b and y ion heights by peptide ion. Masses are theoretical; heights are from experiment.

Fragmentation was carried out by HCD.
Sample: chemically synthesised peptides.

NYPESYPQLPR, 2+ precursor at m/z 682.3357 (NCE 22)
272.1717 30 y2
278.1135 120 b2
375.1663 10 b3
543.7825 999 y9++
610.3671 120 y5
625.3142 30 y10++
754.3043 20 b6
773.4304 30 y6
860.4625 50 y7
989.5051 20 y8
1086.5579 280 y9

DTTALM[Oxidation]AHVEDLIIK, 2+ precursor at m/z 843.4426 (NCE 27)
147.1128 490 y1
217.0819 60 b2
260.1969 999 y2
318.1296 120 b3
373.2809 210 y3
389.1667 490 b4
486.3650 639 y4
502.2508 300 b5
519.3031 30 y9++
592.8208 240 y10++
600.7637 180 b11++
601.3920 160 y5
649.3629 430 y11++
657.3057 300 b12++
684.8814 480 y12++
713.8478 140 b13++
720.3232 140 b7
730.4345 340 y6
735.4053 500 y13++
770.3898 50 b14++
785.9291 360 y14++
829.5029 340 y7
857.3822 230 b8
956.4506 210 b9
966.5618 679 y8
1037.5990 659 y9
1085.4932 150 b10
1184.6344 599 y10
1200.5201 549 b11
1297.7184 250 y11
1313.6042 529 b12
1368.7555 60 y12
1426.6882 849 b13
1539.7723 290 b14

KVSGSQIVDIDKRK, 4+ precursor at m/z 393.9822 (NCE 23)
147.1128 20 y1
216.1581 30 y3++
228.1707 20 b2
291.8433 30 y7+++
294.1610 20 b6++
303.2139 20 y2
315.2027 20 b3
329.5380 40 y8+++
330.2136 120 y5++
372.2242 140 b4
387.7271 290 y6++
431.3089 50 y3
437.2613 999 y7++
459.2562 110 b5
493.8033 739 y8++
546.3358 30 y4
557.8326 60 y9++
587.3148 210 b6
659.4199 30 y5
700.3988 20 b7
774.4468 50 y6

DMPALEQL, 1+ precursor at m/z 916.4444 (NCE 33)
132.1019 166 y1
247.0747 333 b2
260.1605 371 y2
344.1275 500 b3
389.2031 154 y3
415.1646 999 b4
528.2487 384 b5
657.2913 179 b6
670.3770 807 y6

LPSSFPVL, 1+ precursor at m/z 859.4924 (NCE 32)
211.1441 220 b2
231.1703 60 y2
298.1761 160 b3
328.2231 999 y3
385.2082 350 b4
475.2915 250 y4
532.2766 549 b5
629.3293 110 b6
728.3978 150 b7
746.4083 190 y7

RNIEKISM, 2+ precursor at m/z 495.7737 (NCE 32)
150.0583 270 y1
237.0903 909 y2
257.1426 10 b4++
271.1513 20 b2
321.1901 40 b5++
350.1744 40 y3
377.7321 559 b6++
384.2354 110 b3
421.2481 400 b7++
478.2694 60 y4
513.2780 500 b4
607.3120 10 y5
641.3729 999 b5
754.4570 470 b6
841.4890 30 b7

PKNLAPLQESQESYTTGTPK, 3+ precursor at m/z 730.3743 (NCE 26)
147.1128 25 y1
226.1550 150 b2
244.1656 350 y2
340.1979 62 b3
345.2133 62 y3
367.7316 50 b7++
402.2347 100 y4
431.7609 212 b8++
453.2820 137 b4
503.2824 150 y5
524.3191 999 b5
539.7982 150 b10++
556.2669 50 y10++
599.7830 50 y11++
603.8275 175 b11++
604.3301 375 y6
621.3719 25 b6
668.3488 250 b12++
711.8648 100 b13++
728.3336 75 y13++
734.4559 225 b7
767.3934 312 y7
784.8755 25 y14++
833.4020 824 y15++
854.4254 699 y8
862.5145 137 b8
868.9205 112 y16++
894.4442 12 b16++
973.4787 50 b18++
983.4680 637 y9
991.5571 137 b9
1046.5315 12 y19++
1078.5891 62 b10
1111.5266 250 y10
1198.5586 350 y11
1206.6477 12 b11
1327.6012 250 y12
1335.6903 12 b12
1455.6598 37 y13

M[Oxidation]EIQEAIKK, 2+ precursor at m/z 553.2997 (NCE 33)
147.1128 999 y1
275.2078 719 y2
277.0853 779 b2
388.2918 220 y3
390.1693 559 b3
415.2607 60 y7++
459.3289 350 y4
479.7820 60 y8++
518.2279 70 b4
588.3715 450 y5
647.2705 100 b5
716.4301 879 y6
718.3076 140 b6
829.5142 839 y7
831.3917 60 b7
958.5568 220 y8

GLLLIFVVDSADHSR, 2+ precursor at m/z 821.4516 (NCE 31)
171.1128 70 b2
175.1190 60 y1
262.1510 20 y2
284.1969 819 b3
397.2809 460 b4
399.2099 250 y3
510.3650 110 b5
514.2368 30 y4
566.7727 90 y10++
585.2739 20 y5
623.3148 30 y11++
657.4334 30 b6
672.3060 280 y6
679.8568 60 y12++
736.3988 20 y13++
756.5018 30 b7
787.3329 300 y7
886.4013 490 y8
985.4697 450 y9
1132.5382 999 y10
1245.6222 390 y11
1358.7063 80 y12

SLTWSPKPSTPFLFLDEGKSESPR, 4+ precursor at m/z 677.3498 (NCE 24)
201.1234 333 b2
302.1711 166 b3
445.2223 55 y8++
541.2789 555 y14+++
559.2778 111 y10++
575.2784 111 y5
632.8120 333 y11++
636.3230 111 y17+++
672.3351 166 b6
689.3541 278 y12++
711.3723 111 y19+++
740.3843 389 y20+++
762.8883 111 y13++
795.4218 222 b14++
802.4094 389 y21+++
811.4147 389 y14++
812.4092 166 b22+++
836.0919 999 y22+++
953.9809 111 y17++
1085.5626 111 b10

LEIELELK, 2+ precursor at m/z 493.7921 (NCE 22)
147.1128 20 y1
243.1339 729 b2
260.1969 60 y2
356.2180 50 b3
372.7287 70 y6++
389.2395 30 y3
485.2606 50 b4
502.3235 80 y4
598.3447 20 b5
631.3661 210 y5
727.3873 20 b6
744.4502 999 y6
873.4928 190 y7